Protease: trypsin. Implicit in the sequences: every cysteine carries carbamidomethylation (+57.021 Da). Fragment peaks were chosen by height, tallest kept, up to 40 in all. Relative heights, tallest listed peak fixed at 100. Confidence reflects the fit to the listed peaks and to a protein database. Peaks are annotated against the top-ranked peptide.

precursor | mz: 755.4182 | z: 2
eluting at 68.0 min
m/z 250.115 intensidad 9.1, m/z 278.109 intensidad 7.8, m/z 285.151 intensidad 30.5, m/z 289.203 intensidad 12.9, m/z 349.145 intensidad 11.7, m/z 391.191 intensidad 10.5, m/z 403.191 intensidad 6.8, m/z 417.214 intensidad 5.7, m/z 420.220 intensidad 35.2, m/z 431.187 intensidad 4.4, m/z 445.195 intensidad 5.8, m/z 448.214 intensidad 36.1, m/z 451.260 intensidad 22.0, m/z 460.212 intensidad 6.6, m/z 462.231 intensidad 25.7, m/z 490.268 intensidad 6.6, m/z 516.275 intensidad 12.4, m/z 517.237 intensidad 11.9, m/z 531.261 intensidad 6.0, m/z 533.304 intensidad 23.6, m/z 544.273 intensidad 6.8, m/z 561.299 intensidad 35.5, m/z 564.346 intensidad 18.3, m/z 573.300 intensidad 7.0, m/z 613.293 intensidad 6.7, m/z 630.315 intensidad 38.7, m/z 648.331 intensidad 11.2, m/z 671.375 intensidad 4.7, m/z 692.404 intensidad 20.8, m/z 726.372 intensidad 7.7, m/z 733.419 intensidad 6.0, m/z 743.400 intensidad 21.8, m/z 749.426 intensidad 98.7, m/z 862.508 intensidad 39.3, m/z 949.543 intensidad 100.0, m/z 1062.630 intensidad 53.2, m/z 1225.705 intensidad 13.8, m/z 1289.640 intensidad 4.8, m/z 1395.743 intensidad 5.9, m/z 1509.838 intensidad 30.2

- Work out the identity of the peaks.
  y3 (451.260) | y4 (564.346) | y5 (692.404) | y6 (749.426) | y7 (862.508) | y8 (949.543) | y9 (1062.630) | b3 (285.151) | b4 (448.214) | b5 (561.299) | b6 (648.331) | b4-NH3 (431.187) | b5-NH3 (544.273) | b6-H2O (630.315) | b7-H2O (743.400) | a4 (420.220) | a5 (533.304) | parent (1509.838) | int NY-CO (250.115) | int NY (278.109) | int ANY (349.145) | int ANYL (462.231)

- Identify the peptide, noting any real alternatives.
  1. VANYLSIGQIYLR (99%)